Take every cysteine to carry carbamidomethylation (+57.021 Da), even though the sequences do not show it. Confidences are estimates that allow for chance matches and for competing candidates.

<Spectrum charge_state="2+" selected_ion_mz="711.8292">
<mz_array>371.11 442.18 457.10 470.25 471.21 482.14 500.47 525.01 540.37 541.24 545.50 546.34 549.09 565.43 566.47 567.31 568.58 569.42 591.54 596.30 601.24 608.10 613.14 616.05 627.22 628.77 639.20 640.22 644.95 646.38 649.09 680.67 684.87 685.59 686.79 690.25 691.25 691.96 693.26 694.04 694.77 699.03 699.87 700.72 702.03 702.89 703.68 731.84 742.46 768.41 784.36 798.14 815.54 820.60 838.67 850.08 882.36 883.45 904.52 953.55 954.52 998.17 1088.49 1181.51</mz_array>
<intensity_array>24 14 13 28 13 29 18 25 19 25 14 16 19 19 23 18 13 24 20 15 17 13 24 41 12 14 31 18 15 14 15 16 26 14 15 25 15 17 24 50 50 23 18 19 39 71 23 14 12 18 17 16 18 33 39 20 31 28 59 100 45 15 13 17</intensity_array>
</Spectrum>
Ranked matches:
1. [Gln->pyro-Glu]-QSTAVANEVDYSR [confident]
Molecular formula: C59H91N17O24; Backbone bonds with an ion: 6 of 12; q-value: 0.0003; Source protein: Serine hydroxymethyltransferase (KP509_28G027700, A0A8T2RCT2); Location: 29-41; Residues whose order the peaks leave open: Q1-A4, D10-R13
Peak assignments:
* 371.11 = b4
* 442.18 = a5
* 470.25 = b5
* 540.37 = y4
* 541.24 = b6
* 639.20 = y5
* 702.89 = prec-18^2
* 768.41 = y6
* 784.36 = b8
* 882.36 = y7
* 953.55 = y8
* 954.52 = y8 13C

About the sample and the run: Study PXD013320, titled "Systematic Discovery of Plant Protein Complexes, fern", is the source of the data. The sample material stems from Ceratopteris richardii. Sample conditions: run type: fraction series; material: frond extract; extract: native extract, size exclusion chromatography. The sample was digested using trypsin. The data come from Orbitrap Fusion. MS2 resolution: low (0.5 m/z tolerance).